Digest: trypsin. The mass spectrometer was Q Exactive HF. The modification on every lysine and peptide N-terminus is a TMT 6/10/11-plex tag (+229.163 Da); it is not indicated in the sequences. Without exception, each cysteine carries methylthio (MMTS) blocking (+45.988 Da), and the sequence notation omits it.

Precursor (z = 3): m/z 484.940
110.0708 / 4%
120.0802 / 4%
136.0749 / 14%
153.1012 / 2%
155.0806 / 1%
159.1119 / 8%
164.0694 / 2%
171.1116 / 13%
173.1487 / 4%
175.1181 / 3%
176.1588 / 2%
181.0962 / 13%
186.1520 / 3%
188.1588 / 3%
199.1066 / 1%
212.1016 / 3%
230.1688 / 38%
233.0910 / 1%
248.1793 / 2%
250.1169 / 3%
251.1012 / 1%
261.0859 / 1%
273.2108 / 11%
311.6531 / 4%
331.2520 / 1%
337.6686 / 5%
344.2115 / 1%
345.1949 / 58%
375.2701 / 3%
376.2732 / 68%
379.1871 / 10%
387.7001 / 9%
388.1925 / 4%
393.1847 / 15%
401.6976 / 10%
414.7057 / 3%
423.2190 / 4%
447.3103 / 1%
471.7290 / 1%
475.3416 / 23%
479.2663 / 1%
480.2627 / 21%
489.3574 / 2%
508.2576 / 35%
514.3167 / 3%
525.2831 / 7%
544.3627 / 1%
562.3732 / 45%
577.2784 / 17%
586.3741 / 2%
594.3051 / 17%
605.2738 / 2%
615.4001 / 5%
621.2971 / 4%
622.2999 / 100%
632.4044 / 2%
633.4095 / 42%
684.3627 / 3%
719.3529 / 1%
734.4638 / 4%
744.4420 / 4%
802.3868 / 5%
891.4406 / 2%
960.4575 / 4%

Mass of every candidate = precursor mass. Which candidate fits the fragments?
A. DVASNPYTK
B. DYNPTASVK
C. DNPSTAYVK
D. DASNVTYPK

Option B.

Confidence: high, 99%
Identified fragments: immonium Y (136.0749) | PT-CO internal (171.1116) | PT-H2O internal (181.0962) | PT internal (199.1066) | NP internal (212.1016) | intact tag (230.1688) | b1+ (345.1949) | y1+ (376.2732) | y2+ (475.3416) | precursor-NH3+++ (479.2663) | a2+ (480.2627) | b2+ (508.2576) | y3-H2O+ (544.3627) | y3+ (562.3732) | a3+ (594.3051) | b3-NH3+ (605.2738) | y4-H2O+ (615.4001) | b3+ (622.2999) | y4+ (633.4095) | b4+ (719.3529) | y5+ (734.4638) | b5-H2O+ (802.3868) | b6+ (891.4406) | b7-H2O+ (960.4575)